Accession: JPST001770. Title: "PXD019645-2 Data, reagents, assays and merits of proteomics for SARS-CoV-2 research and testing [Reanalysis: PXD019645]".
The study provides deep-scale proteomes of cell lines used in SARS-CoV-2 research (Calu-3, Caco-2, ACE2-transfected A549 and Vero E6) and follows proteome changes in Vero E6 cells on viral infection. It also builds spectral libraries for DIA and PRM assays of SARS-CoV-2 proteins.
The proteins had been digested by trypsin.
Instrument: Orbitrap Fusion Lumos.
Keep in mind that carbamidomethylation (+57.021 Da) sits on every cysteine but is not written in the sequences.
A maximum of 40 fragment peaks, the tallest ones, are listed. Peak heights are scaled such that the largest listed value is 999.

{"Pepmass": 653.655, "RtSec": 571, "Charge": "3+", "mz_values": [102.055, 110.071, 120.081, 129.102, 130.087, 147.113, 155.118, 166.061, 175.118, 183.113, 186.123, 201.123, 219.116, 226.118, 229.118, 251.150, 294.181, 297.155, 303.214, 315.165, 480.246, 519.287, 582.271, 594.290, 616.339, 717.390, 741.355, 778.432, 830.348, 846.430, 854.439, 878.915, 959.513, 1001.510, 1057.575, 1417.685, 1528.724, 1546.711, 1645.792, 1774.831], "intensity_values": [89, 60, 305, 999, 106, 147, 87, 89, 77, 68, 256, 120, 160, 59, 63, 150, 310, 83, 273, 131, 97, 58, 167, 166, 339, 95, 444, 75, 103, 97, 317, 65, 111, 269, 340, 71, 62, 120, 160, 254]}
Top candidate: GKEVEDGDKFIFNGEFK - 0.99
Modified residues: none
Formula: C89H131N21O29
Monoisotopic mass: 1957.9422 Da
Cleavages seen: 10 of 16
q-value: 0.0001
Fragment ions:
| m/z | ion |
|---|---|
| 129.102 | y1-18 |
| 741.355 | y6 |
| 854.439 | y7 |
| 294.181 | y2 |
| 120.081 | F immonium |
| 1001.510 | y8 |
| 186.123 | b2 |
| 594.290 | y5 |
| 147.113 | y1 |
| 315.165 | b3 |
| 201.123 | internal EV-28 |
| 130.087 | y1-17 |
| 830.348 | b8 |
| 480.246 | y4 |
| 102.055 | E immonium |
| 297.155 | b3-18 |
| 229.118 | internal EV |